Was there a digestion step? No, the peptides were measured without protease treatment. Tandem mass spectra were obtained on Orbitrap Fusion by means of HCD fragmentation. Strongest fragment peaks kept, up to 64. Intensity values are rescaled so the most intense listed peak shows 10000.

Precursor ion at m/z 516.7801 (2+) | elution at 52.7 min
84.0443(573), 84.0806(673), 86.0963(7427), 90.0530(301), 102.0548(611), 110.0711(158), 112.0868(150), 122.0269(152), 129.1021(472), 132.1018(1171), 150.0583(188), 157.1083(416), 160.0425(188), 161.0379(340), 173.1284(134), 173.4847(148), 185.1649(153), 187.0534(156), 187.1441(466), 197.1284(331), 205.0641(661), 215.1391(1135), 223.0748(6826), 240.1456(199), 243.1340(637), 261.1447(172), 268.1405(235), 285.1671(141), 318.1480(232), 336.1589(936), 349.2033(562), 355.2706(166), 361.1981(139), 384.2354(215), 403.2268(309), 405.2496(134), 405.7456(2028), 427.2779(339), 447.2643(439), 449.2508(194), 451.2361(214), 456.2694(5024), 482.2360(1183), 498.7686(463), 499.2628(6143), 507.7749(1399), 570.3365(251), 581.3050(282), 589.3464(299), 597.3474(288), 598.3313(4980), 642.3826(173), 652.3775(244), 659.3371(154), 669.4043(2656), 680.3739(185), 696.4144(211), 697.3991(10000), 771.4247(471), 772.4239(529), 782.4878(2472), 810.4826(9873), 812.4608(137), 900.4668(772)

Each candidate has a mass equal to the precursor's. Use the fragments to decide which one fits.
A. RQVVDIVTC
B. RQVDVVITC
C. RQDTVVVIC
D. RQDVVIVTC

RQVDVVITC, candidate B. b and y ions matched: 8 for A, 12 for B, 3 for C and 8 for D.

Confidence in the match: 0.99
Fragment annotation: 84.04 [imm Q-17], 86.10 [imm L/I], 112.09 [imm R-17], 122.03 [y1], 187.14 [internal-IT-28], 197.13 [internal-IT-18], 205.06 [y2-18], 215.14 [internal-IT], 223.07 [y2], 268.14 [b2-17], 285.17 [b2], 318.15 [y3-18], 336.16 [y3], 349.20 [b6^2], 384.24 [b3], 405.75 [b7^2], 447.26 [b8-18^2], 456.27 [b8^2], 482.24 [b4-17], 499.26 [b4], 507.77 [precursor-18^2], 570.34 [a5], 581.31 [b5-17], 598.33 [b5], 669.40 [a6], 680.37 [b6-17], 697.40 [b6], 782.49 [a7], 810.48 [b7]
Further peaks fit a co-eluting peptide: KLIESAEEL (2+), giving 132.10 [y1], 261.14 [y2], 355.27 [b3], 642.38 [b6], 771.42 [b7], 900.47 [b8]